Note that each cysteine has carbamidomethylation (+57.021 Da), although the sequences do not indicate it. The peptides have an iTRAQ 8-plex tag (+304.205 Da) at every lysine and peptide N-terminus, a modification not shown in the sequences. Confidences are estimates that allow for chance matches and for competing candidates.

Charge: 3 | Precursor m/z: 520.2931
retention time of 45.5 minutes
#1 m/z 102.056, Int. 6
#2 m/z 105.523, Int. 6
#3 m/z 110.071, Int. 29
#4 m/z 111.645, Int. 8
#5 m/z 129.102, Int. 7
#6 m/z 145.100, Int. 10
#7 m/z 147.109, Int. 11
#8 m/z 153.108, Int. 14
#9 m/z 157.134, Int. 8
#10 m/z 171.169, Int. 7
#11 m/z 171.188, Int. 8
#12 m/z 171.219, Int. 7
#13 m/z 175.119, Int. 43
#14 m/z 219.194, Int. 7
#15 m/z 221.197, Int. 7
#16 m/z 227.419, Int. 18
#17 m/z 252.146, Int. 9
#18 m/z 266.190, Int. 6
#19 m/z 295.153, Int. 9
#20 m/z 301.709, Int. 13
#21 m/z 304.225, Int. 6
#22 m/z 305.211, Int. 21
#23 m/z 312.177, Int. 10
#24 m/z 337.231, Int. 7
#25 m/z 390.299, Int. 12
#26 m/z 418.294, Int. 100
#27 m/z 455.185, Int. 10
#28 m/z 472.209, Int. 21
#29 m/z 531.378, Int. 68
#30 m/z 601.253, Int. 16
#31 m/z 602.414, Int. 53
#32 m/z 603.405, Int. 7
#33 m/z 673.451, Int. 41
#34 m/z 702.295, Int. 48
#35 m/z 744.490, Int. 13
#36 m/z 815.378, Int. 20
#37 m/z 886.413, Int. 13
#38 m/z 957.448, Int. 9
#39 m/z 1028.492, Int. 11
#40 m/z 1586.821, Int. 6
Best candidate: ILAAALTECHR
Match confidence: 99%
Formula: C60[13C]7H115N20[15N]O19S
Precursor mass error: -1.9 ppm
Matched intensity: 76%
Protein match: Ran GTPase-activating protein 1 (RANGAP1, A0A452G7G6)
Location: 161-171
Protein's organism: Capra hircus
Precursor neutral mass: 1557.857 Da
Residues whose order the peaks leave open: none
Peak annotations: y1 175.119 | y2 312.177 | y3 472.209 | y4 601.253 | y5 702.295 | y6 815.378 | y7 886.413 | y8 957.448 | y9 1028.492 | b1 418.294 | b2 531.378 | b3 602.414 | b4 673.451 | b5 744.490 | y2-NH3 295.153 | y3-NH3 455.185 | a1 390.299 | immonium E 102.056 | immonium H 110.071 | cleaved tag 305.211

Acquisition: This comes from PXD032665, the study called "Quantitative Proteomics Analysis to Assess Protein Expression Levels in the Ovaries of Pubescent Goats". Taxonomy: Capra hircus. Recorded for this sample: strain: Anhui white goat; material: ovary; itraq mix: prepubertal and pubertal ovaries. The peptides come from proteins digested with trypsin. The spectra were recorded on Q Exactive HF.